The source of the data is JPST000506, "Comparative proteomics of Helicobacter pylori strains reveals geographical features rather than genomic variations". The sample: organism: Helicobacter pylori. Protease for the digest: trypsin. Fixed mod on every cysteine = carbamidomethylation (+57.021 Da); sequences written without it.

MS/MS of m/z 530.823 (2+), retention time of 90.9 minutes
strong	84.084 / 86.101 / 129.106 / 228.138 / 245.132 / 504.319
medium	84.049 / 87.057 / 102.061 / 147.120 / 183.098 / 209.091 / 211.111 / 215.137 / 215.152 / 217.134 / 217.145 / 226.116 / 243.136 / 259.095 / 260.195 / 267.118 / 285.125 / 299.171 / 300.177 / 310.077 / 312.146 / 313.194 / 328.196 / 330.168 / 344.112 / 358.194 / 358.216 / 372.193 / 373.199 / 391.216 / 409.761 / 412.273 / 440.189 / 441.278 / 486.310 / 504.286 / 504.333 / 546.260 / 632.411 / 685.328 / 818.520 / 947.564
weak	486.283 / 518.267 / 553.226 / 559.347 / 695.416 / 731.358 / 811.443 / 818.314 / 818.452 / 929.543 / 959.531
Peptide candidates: {"LESVKPFLK": "99%"}
Molecular formula: C51H85N11O13
Intensity explained: 20%
Cleavages seen: 6 of 8
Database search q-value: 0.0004
Assignments:
* 504.319 = y4
* 215.137 = a2
* 243.136 = b2
* 260.195 = y2
* 632.411 = y5
* 818.520 = y7
* 947.564 = y8
* 330.168 = b3
* 486.310 = y4-H2O
* 409.761 = y7++
* 929.543 = y8-H2O